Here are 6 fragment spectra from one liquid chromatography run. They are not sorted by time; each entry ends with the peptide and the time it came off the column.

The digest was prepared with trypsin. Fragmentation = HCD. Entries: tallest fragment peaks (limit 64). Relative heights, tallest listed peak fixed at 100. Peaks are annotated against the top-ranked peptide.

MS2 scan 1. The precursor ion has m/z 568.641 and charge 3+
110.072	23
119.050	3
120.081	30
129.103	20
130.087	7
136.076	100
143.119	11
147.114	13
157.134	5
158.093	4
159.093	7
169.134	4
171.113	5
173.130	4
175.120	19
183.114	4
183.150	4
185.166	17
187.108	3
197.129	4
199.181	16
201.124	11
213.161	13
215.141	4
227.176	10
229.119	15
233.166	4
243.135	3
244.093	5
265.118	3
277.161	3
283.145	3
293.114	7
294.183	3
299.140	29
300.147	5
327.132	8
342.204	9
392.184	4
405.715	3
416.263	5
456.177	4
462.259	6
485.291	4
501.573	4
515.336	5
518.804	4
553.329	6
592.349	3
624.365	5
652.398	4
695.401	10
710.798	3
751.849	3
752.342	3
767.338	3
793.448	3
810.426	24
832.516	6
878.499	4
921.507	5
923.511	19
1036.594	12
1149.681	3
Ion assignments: 110.07 [imm. H]; 136.08 [imm. Y]; 143.12 [int AV-CO]; 158.09 [y1-NH3]; 171.11 [int AV]; 175.12 [y1]; 185.17 [int VI-CO]; 199.18 [int IL-CO]; 201.12 [int EV-CO]; 213.16 [int VI]; 227.18 [int IL]; 229.12 [int EV]; 265.12 [int YE-CO]; 277.16 [y5^2]; 293.11 [int YE]; 299.14 [a2]; 327.13 [b2]; 342.20 [int EVI]; 392.18 [int YEV]; 405.72 [y8^2]; 416.26 [y4]; 456.18 [b3]; 462.26 [y9^2]; 518.80 [y10^2]; 553.33 [y5]; 624.37 [y6]; 695.40 [y7]; 810.43 [y8]; 923.51 [y9]; 1036.59 [y10]; 1149.68 [y11]
Interpretation: YYEVILIDAAHAAVR (99%)
Elution time: 55.7 minutes

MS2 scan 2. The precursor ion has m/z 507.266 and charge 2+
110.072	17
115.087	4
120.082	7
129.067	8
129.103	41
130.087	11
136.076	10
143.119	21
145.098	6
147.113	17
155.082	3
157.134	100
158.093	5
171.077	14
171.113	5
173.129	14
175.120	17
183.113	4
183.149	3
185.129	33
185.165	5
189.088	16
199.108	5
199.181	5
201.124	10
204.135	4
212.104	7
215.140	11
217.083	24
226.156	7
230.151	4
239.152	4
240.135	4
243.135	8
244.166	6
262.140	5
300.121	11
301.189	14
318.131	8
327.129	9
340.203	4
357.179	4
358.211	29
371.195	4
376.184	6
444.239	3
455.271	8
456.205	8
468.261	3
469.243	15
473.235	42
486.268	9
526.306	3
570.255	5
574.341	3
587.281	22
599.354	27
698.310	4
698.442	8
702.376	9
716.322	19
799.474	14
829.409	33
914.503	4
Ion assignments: 129.10 [y1-H2O]; 130.09 [y1-NH3]; 147.11 [y1]; 157.13 [a2]; 185.13 [b2]; 262.14 [y2]; 327.13 [int PND]; 357.18 [int LEN]; 376.18 [y3]; 473.24 [y4]; 570.26 [y5-NH3]; 587.28 [y5]; 698.31 [y6-H2O]; 716.32 [y6]; 829.41 [y7]
Interpretation: AILENPNDK (99%)
Elution time: 18.7 minutes

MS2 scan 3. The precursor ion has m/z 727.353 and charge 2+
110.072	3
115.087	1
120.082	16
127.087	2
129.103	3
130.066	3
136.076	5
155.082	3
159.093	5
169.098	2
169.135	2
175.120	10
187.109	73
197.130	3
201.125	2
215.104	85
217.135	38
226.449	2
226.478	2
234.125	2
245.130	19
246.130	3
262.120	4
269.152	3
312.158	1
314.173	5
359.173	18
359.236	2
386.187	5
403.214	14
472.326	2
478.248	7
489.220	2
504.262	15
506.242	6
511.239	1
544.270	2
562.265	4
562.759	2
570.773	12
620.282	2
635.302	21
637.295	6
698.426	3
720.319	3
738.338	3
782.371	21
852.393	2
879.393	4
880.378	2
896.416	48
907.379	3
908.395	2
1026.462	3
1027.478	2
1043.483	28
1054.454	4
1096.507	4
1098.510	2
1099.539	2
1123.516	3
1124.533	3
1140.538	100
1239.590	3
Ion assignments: 120.08 [imm. F]; 169.14 [int VP-CO]; 175.12 [y1]; 187.11 [a2]; 197.13 [int VP]; 215.10 [b2]; 217.14 [int PF-CO]; 234.13 [int FN-CO]; 245.13 [int PF]; 262.12 [int FN]; 314.17 [b3]; 359.17 [int PFN]; 386.19 [y3-NH3]; 403.21 [y3]; 504.26 [y4]; 506.24 [int PFNF]; 562.27 [y9-NH3^2]; 570.77 [y9^2]; 635.30 [y5]; 782.37 [y6]; 879.39 [y7-NH3]; 896.42 [y7]; 1026.46 [y8-NH3]; 1043.48 [y8]; 1123.52 [y9-NH3]; 1140.54 [y9]
Interpretation: DVVPFNFMTPMR (99%)
Elution time: 73.4 minutes

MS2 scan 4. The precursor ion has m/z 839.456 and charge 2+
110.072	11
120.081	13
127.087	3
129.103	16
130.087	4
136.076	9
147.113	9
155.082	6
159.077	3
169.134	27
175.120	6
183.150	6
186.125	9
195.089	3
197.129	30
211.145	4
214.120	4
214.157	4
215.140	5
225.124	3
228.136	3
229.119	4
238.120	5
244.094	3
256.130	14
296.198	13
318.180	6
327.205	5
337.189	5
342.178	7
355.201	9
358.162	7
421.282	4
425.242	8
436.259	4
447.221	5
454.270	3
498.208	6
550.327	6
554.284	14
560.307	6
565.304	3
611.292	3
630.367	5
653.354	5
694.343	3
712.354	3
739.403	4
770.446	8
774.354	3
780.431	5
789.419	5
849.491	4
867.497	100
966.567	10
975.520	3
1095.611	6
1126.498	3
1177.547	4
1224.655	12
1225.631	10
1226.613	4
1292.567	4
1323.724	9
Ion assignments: 129.10 [y1-H2O]; 130.09 [y1-NH3]; 147.11 [y1]; 159.08 [b2]; 169.13 [int PV-CO]; 183.15 [int PL-CO]; 186.13 [y2-H2O]; 197.13 [int PV]; 211.15 [int PL]; 228.14 [a3]; 229.12 [int VE]; 238.12 [b3-H2O]; 244.09 [int EGG]; 256.13 [b3]; 296.20 [int PVV]; 318.18 [y4]; 327.21 [a4]; 337.19 [b4-H2O]; 355.20 [b4]; 358.16 [int VEE]; 421.28 [int PPLL]; 425.24 [int PVVE]; 436.26 [b5-H2O]; 447.22 [y5]; 454.27 [b5]; 550.33 [int PPLLE]; 554.28 [int PVVEE]; 560.31 [y6]; 565.30 [b6-H2O]; 653.35 [y13-H2O^2]; 694.34 [b7-H2O]; 712.35 [b7]; 770.45 [y8]; 849.49 [y9-H2O]; 867.50 [y9]; 966.57 [y10]; 1095.61 [y11]; 1224.66 [y12]; 1323.72 [y13]
Interpretation: SAPVVEEVPPLLEGGGK (99%)
Elution time: 55.7 minutes

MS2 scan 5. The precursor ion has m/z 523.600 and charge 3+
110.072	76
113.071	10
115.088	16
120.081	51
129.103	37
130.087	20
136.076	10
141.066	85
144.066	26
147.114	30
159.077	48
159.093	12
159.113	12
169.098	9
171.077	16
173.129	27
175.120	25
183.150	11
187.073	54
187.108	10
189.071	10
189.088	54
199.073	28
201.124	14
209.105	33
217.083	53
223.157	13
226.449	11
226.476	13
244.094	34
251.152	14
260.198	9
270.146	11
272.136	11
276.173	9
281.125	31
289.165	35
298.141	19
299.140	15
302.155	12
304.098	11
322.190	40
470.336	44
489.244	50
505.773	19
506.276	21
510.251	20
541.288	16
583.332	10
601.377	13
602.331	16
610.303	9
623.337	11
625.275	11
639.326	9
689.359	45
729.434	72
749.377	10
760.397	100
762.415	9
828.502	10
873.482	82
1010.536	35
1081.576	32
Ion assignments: 110.07 [imm. H]; 159.08 [a2]; 173.13 [int SL-CO]; 175.12 [y1]; 187.07 [b2]; 189.07 [int GM]; 201.12 [int SL]; 209.11 [int AH]; 223.16 [int HL-CO]; 244.09 [b3]; 251.15 [int HL]; 272.14 [y2-NH3]; 289.17 [y2]; 302.16 [int GMI]; 304.10 [int DGM]; 322.19 [int IAH]; 489.24 [y4]; 505.77 [y9^2]; 506.28 [y9^2 isotope]; 541.29 [y10^2]; 602.33 [y5]; 689.36 [y6]; 749.38 [y14^2]; 760.40 [y7]; 873.48 [y8]; 1010.54 [y9]; 1081.58 [y10]
Interpretation: ADGMIAHLASLAENR (99%)
Elution time: 48.6 minutes

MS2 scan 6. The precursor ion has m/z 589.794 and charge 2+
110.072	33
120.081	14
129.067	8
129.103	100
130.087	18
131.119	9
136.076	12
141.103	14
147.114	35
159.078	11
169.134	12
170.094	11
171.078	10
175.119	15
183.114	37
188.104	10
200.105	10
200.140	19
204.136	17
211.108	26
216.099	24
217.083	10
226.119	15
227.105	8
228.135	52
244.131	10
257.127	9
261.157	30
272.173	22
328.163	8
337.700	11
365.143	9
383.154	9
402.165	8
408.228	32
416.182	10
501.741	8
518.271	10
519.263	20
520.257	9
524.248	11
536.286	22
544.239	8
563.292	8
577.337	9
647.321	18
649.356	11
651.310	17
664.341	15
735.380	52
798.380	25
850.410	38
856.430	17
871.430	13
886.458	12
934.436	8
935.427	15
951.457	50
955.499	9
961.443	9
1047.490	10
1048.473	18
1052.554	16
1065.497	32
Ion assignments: 120.08 [imm. F]; 129.10 [y1-H2O]; 130.09 [y1-NH3]; 147.11 [y1]; 188.10 [int NT-CO]; 200.11 [int AQ]; 200.14 [a2]; 211.11 [b2-NH3]; 216.10 [int NT]; 217.08 [int TD]; 228.14 [b2]; 244.13 [y2-NH3]; 257.13 [int QQ]; 261.16 [y2]; 328.16 [int AQQ]; 402.17 [int NTDA]; 408.23 [y3]; 416.18 [int TDAQ]; 518.27 [y4-H2O]; 519.26 [y4-NH3]; 524.25 [y9-H2O^2]; 536.29 [y4]; 647.32 [y5-NH3]; 664.34 [y5]; 735.38 [y6]; 850.41 [y7]; 934.44 [y8-NH3]; 951.46 [y8]; 1047.49 [y9-H2O]; 1048.47 [y9-NH3]; 1065.50 [y9]
Interpretation: INTDAQQFNK (99%)
Elution time: 18.1 minutes